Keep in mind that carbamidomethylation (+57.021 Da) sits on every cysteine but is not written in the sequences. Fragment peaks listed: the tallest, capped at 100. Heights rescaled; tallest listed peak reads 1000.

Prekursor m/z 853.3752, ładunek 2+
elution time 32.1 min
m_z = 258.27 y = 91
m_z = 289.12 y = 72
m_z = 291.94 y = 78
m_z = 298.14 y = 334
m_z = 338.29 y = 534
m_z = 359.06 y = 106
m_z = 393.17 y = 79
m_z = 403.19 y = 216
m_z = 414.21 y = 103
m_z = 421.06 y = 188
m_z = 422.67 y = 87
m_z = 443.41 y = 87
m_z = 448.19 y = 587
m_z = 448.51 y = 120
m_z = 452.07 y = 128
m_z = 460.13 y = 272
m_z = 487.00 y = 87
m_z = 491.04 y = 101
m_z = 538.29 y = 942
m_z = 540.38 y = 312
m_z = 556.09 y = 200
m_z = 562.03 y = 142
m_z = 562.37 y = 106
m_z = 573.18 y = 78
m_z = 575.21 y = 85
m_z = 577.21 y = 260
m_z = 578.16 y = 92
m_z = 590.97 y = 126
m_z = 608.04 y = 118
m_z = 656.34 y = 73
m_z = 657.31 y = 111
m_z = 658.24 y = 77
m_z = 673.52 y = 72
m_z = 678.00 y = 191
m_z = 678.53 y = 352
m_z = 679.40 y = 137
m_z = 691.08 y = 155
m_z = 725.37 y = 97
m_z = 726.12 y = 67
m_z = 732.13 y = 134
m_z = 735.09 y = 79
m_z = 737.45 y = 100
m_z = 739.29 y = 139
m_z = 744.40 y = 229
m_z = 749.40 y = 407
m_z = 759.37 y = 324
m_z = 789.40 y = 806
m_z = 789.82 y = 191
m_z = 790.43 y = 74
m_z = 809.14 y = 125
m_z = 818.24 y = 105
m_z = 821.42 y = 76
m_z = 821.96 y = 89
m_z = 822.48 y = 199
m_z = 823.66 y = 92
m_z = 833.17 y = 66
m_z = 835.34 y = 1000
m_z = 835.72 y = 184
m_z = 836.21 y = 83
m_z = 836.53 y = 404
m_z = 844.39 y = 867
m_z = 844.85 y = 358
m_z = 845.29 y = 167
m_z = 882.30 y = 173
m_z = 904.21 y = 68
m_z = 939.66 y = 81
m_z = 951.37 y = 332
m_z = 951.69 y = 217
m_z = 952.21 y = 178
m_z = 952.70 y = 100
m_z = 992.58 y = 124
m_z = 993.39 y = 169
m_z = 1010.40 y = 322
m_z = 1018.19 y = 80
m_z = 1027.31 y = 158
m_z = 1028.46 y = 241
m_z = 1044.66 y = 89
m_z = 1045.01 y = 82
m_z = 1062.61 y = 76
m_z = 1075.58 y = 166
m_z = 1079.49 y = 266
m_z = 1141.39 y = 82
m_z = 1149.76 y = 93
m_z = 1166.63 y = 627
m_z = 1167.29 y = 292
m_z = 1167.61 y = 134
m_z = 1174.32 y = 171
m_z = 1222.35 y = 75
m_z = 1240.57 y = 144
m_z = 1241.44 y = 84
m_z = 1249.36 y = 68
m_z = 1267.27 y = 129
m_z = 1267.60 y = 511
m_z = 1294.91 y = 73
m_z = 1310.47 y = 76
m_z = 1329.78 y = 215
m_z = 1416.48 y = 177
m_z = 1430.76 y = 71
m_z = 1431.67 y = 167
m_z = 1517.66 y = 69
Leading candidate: STSYTSQTTATEASDR
P(correct): 99%
Modifications: none | Formula: C67H108N20O32 | Error: -4.7 ppm | Cleavages seen: 12 of 15 | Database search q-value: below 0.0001 | Source protein: C2 NT-type domain-containing protein (AB1Y20_000130, A0AB34K8I7) | Protein positions: 380-395 | Taxon: Prymnesium parvum | Order not fixed by the main ion series: S1-T2, D15-R16
Annotation: 258.27 (b3-H2O), 421.06 (b4-H2O), 448.19 (y4), 540.38 (b5 or y10 2+), 577.21 (y5), 578.16 (y5 isotope), 678.53 (y6), 679.40 (y6 isotope), 737.45 (b7-H2O), 749.40 (y7), 759.37 (y14 2+), 844.39 (prec-H2O 2+), 951.37 (y9), 1010.40 (b10-H2O), 1028.46 (b10), 1062.61 (y10-NH3), 1079.49 (y10), 1166.63 (y11), 1240.57 (b12-H2O), 1241.44 (b12-H2O isotope), 1267.60 (y12), 1329.78 (b13), 1416.48 (b14), 1430.76 (y13), 1517.66 (y14)

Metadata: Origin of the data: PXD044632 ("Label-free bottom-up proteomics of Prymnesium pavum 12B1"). Species of origin: Prymnesium parvum. Sample conditions: strain: 12B1; material: lyophilized cell pellet; extract: tryptic peptides (urea/SDS lysate). Digestion: trypsin. Note that the data were acquired on Orbitrap Fusion with CID fragmentation. Fragment tolerance: 0.5 m/z.